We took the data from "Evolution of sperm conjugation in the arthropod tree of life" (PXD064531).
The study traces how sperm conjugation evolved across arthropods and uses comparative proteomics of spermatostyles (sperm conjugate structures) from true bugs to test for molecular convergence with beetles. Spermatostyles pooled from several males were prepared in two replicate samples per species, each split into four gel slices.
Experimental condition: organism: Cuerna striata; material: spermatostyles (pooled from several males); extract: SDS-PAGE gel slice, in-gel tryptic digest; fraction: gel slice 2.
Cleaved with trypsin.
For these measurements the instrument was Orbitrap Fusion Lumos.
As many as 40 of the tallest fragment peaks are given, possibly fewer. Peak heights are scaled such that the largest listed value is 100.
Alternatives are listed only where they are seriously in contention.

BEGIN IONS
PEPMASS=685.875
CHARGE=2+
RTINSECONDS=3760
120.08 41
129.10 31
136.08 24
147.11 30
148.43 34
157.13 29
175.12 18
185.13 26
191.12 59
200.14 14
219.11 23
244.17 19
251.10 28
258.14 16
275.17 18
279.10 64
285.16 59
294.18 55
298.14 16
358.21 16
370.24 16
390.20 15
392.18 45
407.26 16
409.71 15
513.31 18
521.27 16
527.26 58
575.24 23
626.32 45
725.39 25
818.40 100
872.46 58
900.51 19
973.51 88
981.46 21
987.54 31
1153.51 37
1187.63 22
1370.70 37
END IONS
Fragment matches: 129.10 is y1-H2O | 147.11 is y1 | 258.14 is y2-NH3 | 275.17 is y2 | 285.16 is b3 | 390.20 is y3 | 527.26 is y4 | 626.32 is y5 | 725.39 is y6 | 872.46 is y7 | 973.51 is y8
Leading candidate: IGNLTFVVHDQK
Match probability: 0.99
Could also be: none in contention
Calculated monoisotopic mass: 1369.7354 Da; Explained intensity: 34%; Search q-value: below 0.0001; Neutral mass: 1369.735 Da; Stretches of unproven order: I1-N3